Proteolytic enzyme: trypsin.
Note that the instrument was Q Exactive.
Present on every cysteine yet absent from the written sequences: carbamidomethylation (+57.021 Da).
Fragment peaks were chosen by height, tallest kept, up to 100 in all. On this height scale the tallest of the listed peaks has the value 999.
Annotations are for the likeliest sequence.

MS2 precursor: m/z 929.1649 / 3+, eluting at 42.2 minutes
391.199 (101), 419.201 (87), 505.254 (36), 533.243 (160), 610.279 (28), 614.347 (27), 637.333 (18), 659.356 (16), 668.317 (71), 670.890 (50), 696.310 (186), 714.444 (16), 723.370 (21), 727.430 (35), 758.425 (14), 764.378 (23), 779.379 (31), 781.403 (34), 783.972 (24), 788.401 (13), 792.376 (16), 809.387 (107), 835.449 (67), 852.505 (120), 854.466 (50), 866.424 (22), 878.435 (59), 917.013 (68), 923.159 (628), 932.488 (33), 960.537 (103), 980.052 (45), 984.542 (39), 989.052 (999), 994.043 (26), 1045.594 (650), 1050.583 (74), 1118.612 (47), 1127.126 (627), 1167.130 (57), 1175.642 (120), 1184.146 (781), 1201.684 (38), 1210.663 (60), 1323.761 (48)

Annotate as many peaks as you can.
659.356 is y7, 788.401 is y8 +E, 614.347 is y12++, 670.890 is y13++ +L, 727.430 is y14++ +L, 783.972 is y15++ +L, 852.505 is y16++ +H, 917.013 is y17++ +E, 960.537 is y18++ +S, 989.052 is y19++ +G, 1045.594 is y20++ +I, 1127.126 is y21++ +Y, 1184.146 is y22++ +N, 835.449 is y23+++ +H, 854.466 is y24+++ +G, 419.201 is b4, 533.243 is b5 +N, 696.310 is b6 +Y, 809.387 is b7 +I, 866.424 is b8 +G, 610.279 is b11++ +SEH, 723.370 is b13++ +LL, 1210.663 is y12-NH3, 1323.761 is y13-NH3, 980.052 is y19-H2O++, 1118.612 is y21-NH3++, 1175.642 is y22-NH3++, 792.376 is b7-NH3, 505.254 is a5, 668.317 is a6, 781.403 is a7, 923.159 is precursor-H2O+++, 391.199 is NYI internal

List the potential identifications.
(-17.03)-QLGHNYIGSEHLLLGLLREGEGVAAR
P(correct): 0.99